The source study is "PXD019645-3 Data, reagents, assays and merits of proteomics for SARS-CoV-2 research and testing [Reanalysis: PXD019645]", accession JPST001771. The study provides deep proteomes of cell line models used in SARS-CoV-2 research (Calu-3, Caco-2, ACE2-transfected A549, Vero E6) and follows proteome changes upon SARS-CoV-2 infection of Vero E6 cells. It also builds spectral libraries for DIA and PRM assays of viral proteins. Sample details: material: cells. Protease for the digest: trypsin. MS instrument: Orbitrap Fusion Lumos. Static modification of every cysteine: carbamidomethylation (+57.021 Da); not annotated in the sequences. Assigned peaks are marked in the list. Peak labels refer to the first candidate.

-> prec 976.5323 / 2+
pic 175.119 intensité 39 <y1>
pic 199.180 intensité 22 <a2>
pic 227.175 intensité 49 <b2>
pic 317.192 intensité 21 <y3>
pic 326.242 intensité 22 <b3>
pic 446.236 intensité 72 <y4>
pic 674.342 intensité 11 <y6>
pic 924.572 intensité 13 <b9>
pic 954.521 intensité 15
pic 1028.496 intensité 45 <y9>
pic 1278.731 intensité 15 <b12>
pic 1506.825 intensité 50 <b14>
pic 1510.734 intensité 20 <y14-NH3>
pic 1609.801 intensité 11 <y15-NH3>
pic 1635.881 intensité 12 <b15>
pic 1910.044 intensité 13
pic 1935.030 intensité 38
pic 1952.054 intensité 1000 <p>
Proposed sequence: ILVVGATNRPQEIDEAAR (fairly high)
Precursor error: +0.7 ppm | Matched intensity: 95% | Backbone bonds with an ion: 7 of 17 | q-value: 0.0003